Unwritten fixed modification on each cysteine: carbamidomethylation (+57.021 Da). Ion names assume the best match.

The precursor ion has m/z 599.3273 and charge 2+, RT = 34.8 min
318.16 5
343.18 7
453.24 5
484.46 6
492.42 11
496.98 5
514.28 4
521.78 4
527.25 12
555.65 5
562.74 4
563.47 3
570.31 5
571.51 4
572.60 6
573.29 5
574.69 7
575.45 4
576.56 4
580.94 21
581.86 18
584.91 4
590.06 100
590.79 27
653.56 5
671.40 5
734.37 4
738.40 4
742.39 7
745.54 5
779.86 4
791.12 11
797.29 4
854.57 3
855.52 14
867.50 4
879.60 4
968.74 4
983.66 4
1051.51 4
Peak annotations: 527.25 y5, 742.39 y7, 855.52 y8, 983.66 y9, 492.42 y9++, 570.31 b5, 671.40 b6, 1051.51 b10, 590.06 prec-H2O++
Plausible peptides: {"DVQINTPSPVK": "99%"}
Matched intensity: 45% | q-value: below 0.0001 | Measured neutral mass: 1196.640 Da | Stretches of unproven order: D1-V2, P7-V10

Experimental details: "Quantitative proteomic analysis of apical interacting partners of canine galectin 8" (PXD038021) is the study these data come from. In terms of species, the sample is from Canis lupus familiaris. Sample details: treatment: GST-galectin 8 pull-down; extract: apical biotinylation and two-step affinity purification. Protease used: trypsin. Setup: LTQ Orbitrap Elite, CID. Fragment tolerance: 0.5 m/z.